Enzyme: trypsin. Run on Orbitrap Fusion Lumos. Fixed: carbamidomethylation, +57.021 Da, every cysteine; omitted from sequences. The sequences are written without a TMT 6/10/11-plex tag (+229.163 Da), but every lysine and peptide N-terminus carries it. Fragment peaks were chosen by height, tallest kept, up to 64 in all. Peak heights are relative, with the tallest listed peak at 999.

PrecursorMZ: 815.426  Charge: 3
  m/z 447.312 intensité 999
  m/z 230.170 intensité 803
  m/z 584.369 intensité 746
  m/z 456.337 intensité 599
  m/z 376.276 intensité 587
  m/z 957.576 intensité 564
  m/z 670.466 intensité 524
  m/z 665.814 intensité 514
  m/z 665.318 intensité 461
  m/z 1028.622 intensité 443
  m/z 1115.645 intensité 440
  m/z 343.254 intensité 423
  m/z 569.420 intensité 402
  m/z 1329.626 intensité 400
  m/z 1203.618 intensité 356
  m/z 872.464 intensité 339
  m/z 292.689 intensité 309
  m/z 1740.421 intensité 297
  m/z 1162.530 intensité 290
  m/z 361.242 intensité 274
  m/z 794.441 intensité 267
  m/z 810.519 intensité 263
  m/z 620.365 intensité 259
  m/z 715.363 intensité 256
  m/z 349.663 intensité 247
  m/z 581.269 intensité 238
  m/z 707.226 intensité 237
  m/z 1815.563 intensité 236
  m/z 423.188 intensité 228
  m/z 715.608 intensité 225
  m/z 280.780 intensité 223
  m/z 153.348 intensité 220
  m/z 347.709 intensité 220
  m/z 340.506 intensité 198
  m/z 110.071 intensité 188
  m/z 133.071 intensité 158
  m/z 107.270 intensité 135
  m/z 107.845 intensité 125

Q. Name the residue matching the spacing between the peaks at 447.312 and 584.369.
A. Here the gap is 137.057, a match for histidine (H) with its residue mass of 137.059.

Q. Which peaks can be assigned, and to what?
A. 376.276 = y1 | 447.312 = y2 | 584.369 = y3 | 292.689 = y3²⁺ | 872.464 = y5 | 581.269 = y7²⁺ | 1329.626 = y9 | 665.318 = y9²⁺ | 343.254 = b1 | 456.337 = b2 | 569.420 = b3 | 670.466 = b4 | 957.576 = b7 | 1028.622 = b8 | 1115.645 = b9 | 810.519 = b6-H2O | 110.071 = imm(H) | 230.170 = whole tag | 665.814 = y9²⁺ 13C

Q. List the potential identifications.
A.
* LIITSAEASPAECCQHAK (prob. 99%)

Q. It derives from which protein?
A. GTPase activating protein and VPS9 domains 1 (GAPVD1, A0ABI7ZY76), residues 58 to 75.